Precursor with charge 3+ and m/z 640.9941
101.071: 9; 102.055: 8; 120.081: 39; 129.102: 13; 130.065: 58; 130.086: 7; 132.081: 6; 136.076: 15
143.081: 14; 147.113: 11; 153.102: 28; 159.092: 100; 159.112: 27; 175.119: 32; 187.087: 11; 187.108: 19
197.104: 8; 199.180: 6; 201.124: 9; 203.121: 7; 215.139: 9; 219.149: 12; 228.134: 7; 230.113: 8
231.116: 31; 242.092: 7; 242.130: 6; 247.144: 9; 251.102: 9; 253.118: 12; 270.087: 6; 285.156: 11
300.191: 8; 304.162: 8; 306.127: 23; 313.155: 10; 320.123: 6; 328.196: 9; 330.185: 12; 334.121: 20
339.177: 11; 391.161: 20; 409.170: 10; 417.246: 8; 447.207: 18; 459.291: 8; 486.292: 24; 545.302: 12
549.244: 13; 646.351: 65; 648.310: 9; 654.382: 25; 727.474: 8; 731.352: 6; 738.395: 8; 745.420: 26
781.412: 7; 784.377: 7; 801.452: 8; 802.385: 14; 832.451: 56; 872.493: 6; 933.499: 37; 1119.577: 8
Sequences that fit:
1) M[+15.9949]WIGGLGAWTSVTQLER (0.99)
Molecular formula: C86H133N23O25S; Calculated mass: 1919.9564 Da; Precursor mass error: +2.1 ppm; Intensity explained: 51%; Backbone bonds with an ion: 12 of 16; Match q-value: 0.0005; Protein match: RNA-binding protein spenito (nito, Q7KMJ6); Neutral mass: 1919.960 Da; Order taken from the database: M1-W2, G4-G7
Labelled peaks: 101.071 [Q immonium]; 102.055 [E immonium]; 159.092 [W immonium]; 159.112 [internal-SV-CO]; 175.119 [y1+]; 187.108 [internal-SV]; 201.124 [internal-VT]; 228.134 [internal-IGG]; 230.113 [internal-TQ]; 285.156 [internal-GGLG]; 304.162 [y2+]; 306.127 [a2+]; 334.121 [b2+]; 417.246 [y3+]; 447.207 [b3+]; 545.302 [y4+]; 646.351 [y5+]; 731.352 [b7+]; 738.395 [b8-CH4SO+]; 745.420 [y6+]; 784.377 [b8-H2O+]; 802.385 [b8+]; 832.451 [y7+]; 933.499 [y8+]; 1119.577 [y9+]

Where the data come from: The sample was obtained from Drosophila melanogaster. The protease here was trypsin. Fragment spectra were generated by HCD and measured on Q Exactive.